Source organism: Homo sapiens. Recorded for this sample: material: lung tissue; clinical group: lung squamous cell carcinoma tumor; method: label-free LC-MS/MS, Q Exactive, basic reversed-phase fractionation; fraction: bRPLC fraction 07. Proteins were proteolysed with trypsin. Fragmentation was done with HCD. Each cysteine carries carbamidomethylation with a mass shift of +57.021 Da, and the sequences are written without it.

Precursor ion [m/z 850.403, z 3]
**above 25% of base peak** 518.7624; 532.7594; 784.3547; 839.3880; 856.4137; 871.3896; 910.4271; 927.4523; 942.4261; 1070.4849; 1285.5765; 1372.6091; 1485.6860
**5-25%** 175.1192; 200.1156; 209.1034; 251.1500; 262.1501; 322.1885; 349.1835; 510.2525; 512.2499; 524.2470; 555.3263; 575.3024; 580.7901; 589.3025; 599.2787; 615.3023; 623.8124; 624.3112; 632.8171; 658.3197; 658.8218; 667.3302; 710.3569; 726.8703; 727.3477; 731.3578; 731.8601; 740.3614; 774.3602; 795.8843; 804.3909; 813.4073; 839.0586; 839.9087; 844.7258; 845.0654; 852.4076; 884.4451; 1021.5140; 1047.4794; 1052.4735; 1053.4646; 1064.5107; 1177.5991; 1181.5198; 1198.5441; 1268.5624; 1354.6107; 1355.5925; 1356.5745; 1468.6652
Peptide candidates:
  (carb)-RLLEGEDAHLSSQQASGQSYSSR	99%
Modified residues: carbamylation on the N-terminus | Theoretical neutral mass: 2548.1902 Da | Share of listed intensity explained: 86% | Bonds covered: 17 of 22 | Protein: Keratin, type I cytoskeletal 16 (KRT16, P08779) | Species: Homo sapiens | Measured neutral mass: 2548.187 Da | Residues whose order the peaks leave open: L2-E4, G5-D7, G17-Q18
Fragment annotation: y1 (175.12), b1 (200.12), int AH (209.10), int HL (251.15), y2 (262.15), int AHL (322.19), y3 (349.18), y4 (512.25), b9-NH3++ (524.25), b9++ (532.76), b4 (555.33), b10-NH3++ (580.79), b10++ (589.30), y5 (599.28), b11-H2O++ (623.81), b11-NH3++ (624.31), b11++ (632.82), b12-H2O++ (667.33), b13-H2O++ (731.36), b13-H2O++ isotope (731.86), b13++ (740.36), y7 (784.35), b14-NH3++ (795.88), b14++ (804.39), b7-NH3 (839.39), b15++ (839.91), p-NH3+++ (844.73), p-NH3+++ isotope (845.07), b7 (856.41), y8 (871.39), b8-NH3 (910.43), b8 (927.45), y9 (942.43), b9-NH3 (1047.48), y10-H2O (1052.47), y10-NH3 (1053.46), b9 (1064.51), y10 (1070.48), b10 (1177.60), y11-NH3 (1181.52), y11 (1198.54), y12-NH3 (1268.56), y12 (1285.58), y13-H2O (1354.61), y13-NH3 (1355.59), y13 (1372.61), y14-NH3 (1468.67), y14 (1485.69)